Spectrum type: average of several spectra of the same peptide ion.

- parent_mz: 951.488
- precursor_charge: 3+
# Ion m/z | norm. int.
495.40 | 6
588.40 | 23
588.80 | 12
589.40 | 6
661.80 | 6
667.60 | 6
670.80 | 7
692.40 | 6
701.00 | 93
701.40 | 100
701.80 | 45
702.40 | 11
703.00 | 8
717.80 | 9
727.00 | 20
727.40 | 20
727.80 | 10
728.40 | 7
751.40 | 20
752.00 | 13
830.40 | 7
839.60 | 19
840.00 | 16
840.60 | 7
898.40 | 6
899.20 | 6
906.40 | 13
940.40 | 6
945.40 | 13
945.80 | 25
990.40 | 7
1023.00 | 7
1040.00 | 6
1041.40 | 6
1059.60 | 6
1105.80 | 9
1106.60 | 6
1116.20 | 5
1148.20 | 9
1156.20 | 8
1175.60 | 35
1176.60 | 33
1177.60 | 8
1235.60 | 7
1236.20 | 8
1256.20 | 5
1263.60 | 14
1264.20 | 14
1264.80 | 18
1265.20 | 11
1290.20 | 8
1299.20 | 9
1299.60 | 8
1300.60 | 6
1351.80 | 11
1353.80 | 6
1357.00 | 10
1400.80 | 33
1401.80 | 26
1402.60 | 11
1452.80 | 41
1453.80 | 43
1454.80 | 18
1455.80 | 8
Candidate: AALAGGTTMIIDHVTPQPGDGLLEAFEK
Certainty: 90%
Elemental formula: C126H202N32O41S
Calculated mass: 2851.4426 Da
Intensity explained: 47%
Bond coverage: 10 of 27
Residues whose order the peaks leave open: A1-L3, G5-T7, I10-V14, P16-Q17, P18-D20, G21-E27
Matched peaks: y8 at 906.40; y11 at 1175.60; y11(2+) at 588.40; y13 at 1400.80; y13(2+) at 701.00; y14(2+) at 751.40; y19(2+) at 1040.00; y20(2+) at 1105.80; y21(2+) at 1156.20; y24(2+) at 1263.60; y25(2+) at 1299.20; b14 at 1351.80; b15 at 1452.80; b15(2+) at 727.00; b17(2+) at 839.60; b27(2+) at 1353.80; y25-H2O(2+) at 1290.20; b15-H2O(2+) at 717.80; precursor-H2O(3+) at 945.80; y13 M+1 at 1401.80; b15 M+1 at 1453.80

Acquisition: organism=Danio rerio. The spectra were recorded with CID fragmentation. Fragments were measured at unit resolution, so match them within 0.5 m/z.